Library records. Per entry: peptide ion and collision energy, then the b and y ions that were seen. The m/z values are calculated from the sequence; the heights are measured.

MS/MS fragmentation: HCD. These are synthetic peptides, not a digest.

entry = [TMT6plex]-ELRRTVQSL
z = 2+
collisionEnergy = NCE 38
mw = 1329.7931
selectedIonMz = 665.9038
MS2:
486.801 : 1.000 <y8++>
600.357 : 0.830 <b8++>
359.213 : 0.570 <b1>
556.841 : 0.400 <b7++>
392.753 : 0.230 <b4++>
219.134 : 0.220 <y2>
430.259 : 0.210 <y7++>
703.410 : 0.210 <y6>
628.398 : 0.180 <b3>
492.811 : 0.150 <b6++>
972.595 : 0.140 <y8>
132.102 : 0.120 <y1>
472.297 : 0.090 <b2>
347.193 : 0.080 <y3>
443.277 : 0.080 <b5++>
859.511 : 0.070 <y7>

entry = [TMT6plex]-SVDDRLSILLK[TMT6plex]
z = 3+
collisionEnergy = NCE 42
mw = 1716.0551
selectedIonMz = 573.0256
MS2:
531.298 : 1.000 <b3>
593.890 : 0.870 <y8++>
376.276 : 0.860 <y1>
489.360 : 0.710 <y2>
602.444 : 0.550 <y3>
536.376 : 0.470 <y7++>
646.325 : 0.350 <b4>
401.716 : 0.310 <b5++>
317.202 : 0.240 <b1>
416.271 : 0.230 <b2>
802.560 : 0.180 <y5>
614.859 : 0.160 <b9++>
915.644 : 0.130 <y6>
715.528 : 0.120 <y4>
501.775 : 0.110 <b7++>
558.317 : 0.110 <b8++>
671.401 : 0.080 <b10++>
651.403 : 0.040 <y9++>
458.258 : 0.030 <b6++>
700.937 : 0.030 <y10++>
1115.626 : 0.020 <b8>
1228.710 : 0.020 <b9>
802.426 : 0.010 <b5>
1002.542 : 0.010 <b7>
1341.794 : 0.010 <b10>

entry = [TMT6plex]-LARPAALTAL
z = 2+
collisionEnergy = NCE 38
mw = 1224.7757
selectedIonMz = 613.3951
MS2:
512.329 : 1.000 <b8++>
547.848 : 0.800 <b9++>
461.805 : 0.440 <b7++>
203.139 : 0.400 <y2>
405.263 : 0.300 <b6++>
132.102 : 0.280 <y1>
883.536 : 0.240 <y9>
922.604 : 0.180 <b7>
343.254 : 0.170 <b1>
570.393 : 0.160 <b3>
809.519 : 0.140 <b6>
1023.651 : 0.140 <b8>
369.745 : 0.120 <b5++>
414.291 : 0.110 <b2>
304.187 : 0.090 <y3>
656.398 : 0.050 <y7>
1094.688 : 0.050 <b9>
442.272 : 0.040 <y9++>
738.482 : 0.040 <b5>
812.499 : 0.030 <y8>

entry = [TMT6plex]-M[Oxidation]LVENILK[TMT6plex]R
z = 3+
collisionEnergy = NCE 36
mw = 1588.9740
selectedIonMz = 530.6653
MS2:
436.798 : 1.000 <y5++>
175.119 : 0.566 <y1>
607.395 : 0.528 <y8++>
550.853 : 0.245 <y7++>
832.444 : 0.189 <b5>
708.438 : 0.151 <b8++>
589.358 : 0.132 <b3>
490.290 : 0.113 <b2>
377.206 : 0.094 <b1>
379.776 : 0.094 <y4++>
501.319 : 0.094 <y6++>
323.234 : 0.076 <y3++>
1001.630 : 0.076 <y6>
266.692 : 0.057 <y2++>
532.377 : 0.057 <y2>
645.461 : 0.057 <y3>
872.588 : 0.057 <y5>
945.528 : 0.057 <b6>
1100.699 : 0.038 <y7>
758.545 : 0.019 <y4>

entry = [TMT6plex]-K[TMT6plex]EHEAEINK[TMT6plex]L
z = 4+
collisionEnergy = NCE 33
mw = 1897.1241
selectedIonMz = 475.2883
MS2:
591.838 : 1.000 <y8++>
394.889 : 0.330 <b6+++>
603.403 : 0.330 <y3>
427.268 : 0.280 <b3++>
527.308 : 0.250 <b5++>
328.196 : 0.240 <b4+++>
491.790 : 0.240 <b4++>
489.360 : 0.210 <y2>
351.875 : 0.200 <b5+++>
648.372 : 0.130 <b7++>
589.684 : 0.120 <b9+++>
132.102 : 0.050 <y1>
716.487 : 0.050 <y4>
285.181 : 0.040 <b3+++>
470.598 : 0.040 <b8+++>
358.739 : 0.030 <b2++>
705.393 : 0.020 <b8++>
432.583 : 0.010 <b7+++>

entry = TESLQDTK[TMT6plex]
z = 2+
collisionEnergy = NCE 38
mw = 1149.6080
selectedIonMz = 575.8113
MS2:
592.350 : 1.000 <y3>
477.323 : 0.900 <y2>
231.098 : 0.750 <b2>
720.409 : 0.700 <y4>
318.130 : 0.500 <b3>
376.276 : 0.430 <y1>
920.525 : 0.210 <y6>
833.493 : 0.140 <y5>
360.708 : 0.050 <y4++>
431.214 : 0.020 <b4>